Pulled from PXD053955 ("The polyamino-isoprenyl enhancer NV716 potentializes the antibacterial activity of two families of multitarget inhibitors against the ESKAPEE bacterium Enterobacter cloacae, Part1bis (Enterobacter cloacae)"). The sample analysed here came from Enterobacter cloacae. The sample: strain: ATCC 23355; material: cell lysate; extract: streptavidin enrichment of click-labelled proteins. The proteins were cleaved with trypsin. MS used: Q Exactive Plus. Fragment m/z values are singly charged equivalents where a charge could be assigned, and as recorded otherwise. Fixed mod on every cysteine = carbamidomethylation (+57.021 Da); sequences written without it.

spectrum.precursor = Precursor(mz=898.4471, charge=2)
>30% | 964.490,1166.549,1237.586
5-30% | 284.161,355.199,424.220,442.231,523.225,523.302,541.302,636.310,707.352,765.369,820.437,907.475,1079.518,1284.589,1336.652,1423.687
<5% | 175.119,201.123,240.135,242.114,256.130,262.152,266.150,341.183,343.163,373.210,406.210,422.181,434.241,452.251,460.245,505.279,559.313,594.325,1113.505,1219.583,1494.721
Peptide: VTTASVASDGSLAITCSR (confident, 99%)
Mass error: +0.8 ppm | Matched intensity: 85% | Backbone bonds with an ion: 16 of 17 | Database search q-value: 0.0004 | Measured neutral mass: 1794.880 Da
Assigned peaks: 175.12 = y1, 201.12 = b2, 262.15 = y2, 284.16 = b3-H2O, 355.20 = b4-H2O, 373.21 = b4, 422.18 = y3, 442.23 = b5-H2O, 460.25 = b5, 523.23 = y4, 541.30 = b6-H2O, 559.31 = b6, 636.31 = y5, 707.35 = y6, 820.44 = y7, 907.48 = y8, 964.49 = y9, 1079.52 = y10, 1166.55 = y11, 1219.58 = y12-H2O, 1237.59 = y12, 1336.65 = y13, 1423.69 = y14, 1494.72 = y15